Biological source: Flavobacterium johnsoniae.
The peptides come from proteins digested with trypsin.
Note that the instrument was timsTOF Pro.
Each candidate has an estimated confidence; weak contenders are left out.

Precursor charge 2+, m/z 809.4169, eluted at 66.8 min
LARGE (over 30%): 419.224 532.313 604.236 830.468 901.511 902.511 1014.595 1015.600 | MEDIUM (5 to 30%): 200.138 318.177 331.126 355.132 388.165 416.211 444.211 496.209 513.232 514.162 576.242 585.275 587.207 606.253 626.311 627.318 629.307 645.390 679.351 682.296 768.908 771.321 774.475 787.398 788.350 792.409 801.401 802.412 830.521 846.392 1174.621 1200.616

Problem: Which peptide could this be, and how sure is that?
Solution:
  TDNLC[+57.0215]IAGQILTGNK (99%)

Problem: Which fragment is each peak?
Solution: {"y3": 318.177, "y4": 419.224, "y5": 532.313, "y6": 645.390, "y8": 830.468, "y9": 901.511, "y10": 1014.595, "y11": 1174.621, "b3": 331.126, "b4": 444.211, "b5": 604.236, "b7": 788.350, "b5-NH3": 587.207, "b7-NH3": 771.321, "a4": 416.211, "a5": 576.242, "internal NLC[+57.0215]": 388.165, "y10 iso1": 1015.600}

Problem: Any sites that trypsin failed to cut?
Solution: None were missed.

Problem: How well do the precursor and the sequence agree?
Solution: The calculated m/z comes out at 809.4169, for an error of 0.0 ppm.

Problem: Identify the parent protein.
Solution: Hydrogenase expression/formation protein HypD (Fjoh_3912, A5FCZ4), residues 308 to 322.

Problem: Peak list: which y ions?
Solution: y3, y4, y5, y6, y8, y9, y10 and y11.